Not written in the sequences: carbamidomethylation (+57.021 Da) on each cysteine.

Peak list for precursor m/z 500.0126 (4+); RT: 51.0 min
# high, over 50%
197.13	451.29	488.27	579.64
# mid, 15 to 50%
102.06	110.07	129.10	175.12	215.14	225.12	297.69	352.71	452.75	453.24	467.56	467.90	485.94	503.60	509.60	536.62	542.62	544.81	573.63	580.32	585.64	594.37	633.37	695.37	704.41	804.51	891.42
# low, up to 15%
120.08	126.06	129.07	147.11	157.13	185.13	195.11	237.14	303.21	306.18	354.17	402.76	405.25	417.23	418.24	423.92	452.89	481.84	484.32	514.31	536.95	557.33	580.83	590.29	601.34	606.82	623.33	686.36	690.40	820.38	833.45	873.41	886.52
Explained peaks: {"y1": 147.11, "y2": 303.21, "y3": 418.24, "y5": 633.37, "y6": 704.41, "y6++": 352.71, "y7": 833.45, "y7++": 417.23, "y8++": 452.75, "y9++": 488.27, "y10++": 544.81, "y13++": 695.37, "y14+++": 509.60, "y15+++": 542.62, "y16+++": 585.64, "y17+++": 623.33, "y1-H2O": 129.10, "y13-H2O++": 686.36, "b2-H2O": 225.12, "b3-H2O": 354.17, "b4-H2O": 453.24, "b5-H2O": 590.29, "b7-H2O": 820.38, "b8-H2O": 891.42, "a1": 102.06, "a2": 215.14, "AL-CO internal": 157.13, "AL internal": 185.13, "VH internal": 237.14, "Imm-H": 110.07}
Top candidate: ELEVHTEALAAEASKDRK 0.99
Molecular formula: C84H141N25O31
Theoretical neutral mass: 1996.0225 Da
Precursor error: -0.6 ppm
Neutral mass: 1996.021 Da

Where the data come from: Sample organism: Homo sapiens. The sample: material: cultured breast cancer cells. Proteins were subjected to digestion with trypsin. The peptide ions were fragmented by HCD.